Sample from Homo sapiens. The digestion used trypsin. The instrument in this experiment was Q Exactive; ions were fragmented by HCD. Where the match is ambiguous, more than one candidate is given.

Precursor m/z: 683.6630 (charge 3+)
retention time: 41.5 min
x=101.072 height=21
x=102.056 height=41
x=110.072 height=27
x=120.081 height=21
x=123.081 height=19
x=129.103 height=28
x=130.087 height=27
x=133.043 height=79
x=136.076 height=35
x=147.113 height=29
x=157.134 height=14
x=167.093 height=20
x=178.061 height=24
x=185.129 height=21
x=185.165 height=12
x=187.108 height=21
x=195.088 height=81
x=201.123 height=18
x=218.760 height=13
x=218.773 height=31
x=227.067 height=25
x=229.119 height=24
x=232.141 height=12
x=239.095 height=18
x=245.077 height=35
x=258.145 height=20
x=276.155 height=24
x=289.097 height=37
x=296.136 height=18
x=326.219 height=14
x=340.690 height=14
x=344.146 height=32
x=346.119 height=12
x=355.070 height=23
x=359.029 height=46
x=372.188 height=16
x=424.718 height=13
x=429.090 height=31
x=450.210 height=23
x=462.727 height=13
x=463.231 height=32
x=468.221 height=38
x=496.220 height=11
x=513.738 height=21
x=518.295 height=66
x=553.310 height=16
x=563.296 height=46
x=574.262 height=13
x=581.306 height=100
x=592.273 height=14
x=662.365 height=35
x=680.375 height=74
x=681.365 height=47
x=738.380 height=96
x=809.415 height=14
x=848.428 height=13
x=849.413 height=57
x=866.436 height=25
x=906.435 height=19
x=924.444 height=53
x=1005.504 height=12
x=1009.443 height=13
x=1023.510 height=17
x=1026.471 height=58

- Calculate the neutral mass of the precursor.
  That works out to 2047.967 Da: (m/z − 1.00728) × 3.

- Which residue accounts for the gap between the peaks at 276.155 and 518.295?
  It works out to 242.140, which fits lysine (K) with a diglycine remnant of ubiquitin (residue mass 242.138).

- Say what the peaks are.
  101.07: Q immonium
102.06: E immonium
110.07: H immonium
129.10: y(1)-H2O
130.09: y(1)-NH3
133.04: C(cam) immonium
136.08: Y immonium
147.11: y(1)
157.13: internal AL-CO
167.09: a(2)
185.13: internal AL
195.09: b(2)
201.12: internal VE-CO
227.07: internal ED-H2O
229.12: internal VE
245.08: internal ED
258.15: y(2)-H2O
276.16: y(2)
289.10: internal C(cam)Q
296.14: b(3)
340.69: b(7)^2
344.15: internal VED
346.12: internal C(cam)QG
372.19: internal K(gg)E
424.72: y(6)-H2O^2
450.21: b(5)-H2O
462.73: b(9)^2
463.23: internal GYK(gg)
468.22: b(5)
513.74: y(7)^2
518.30: y(3)
553.31: a(6)
563.30: b(6)-H2O
581.31: b(6)
592.27: b(11)^2
662.37: b(7)-H2O
680.38: b(7)
738.38: y(5)
809.42: b(8)
848.43: y(6)-H2O
849.41: y(6)-NH3
866.44: y(6)
906.44: b(9)-H2O
924.44: b(9)
1005.50: b(10)-H2O
1009.44: y(7)-NH3
1023.51: b(10)
1026.47: y(7)

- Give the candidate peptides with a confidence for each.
  * GHTTALVEDVC(cam)QGYK(gg)EK 99%

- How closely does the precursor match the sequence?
  Referenced to the computed m/z of 683.6617, the error is +1.9 ppm.

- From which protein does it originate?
  E3 ubiquitin-protein ligase TRIM38 (TRIM38, O00635), residues 123 to 139.

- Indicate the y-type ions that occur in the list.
  y1, y2, y3, y5, y6 and y7.

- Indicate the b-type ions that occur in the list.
  b2, b3, b5, b6, b7, b8, b9, b10 and b11.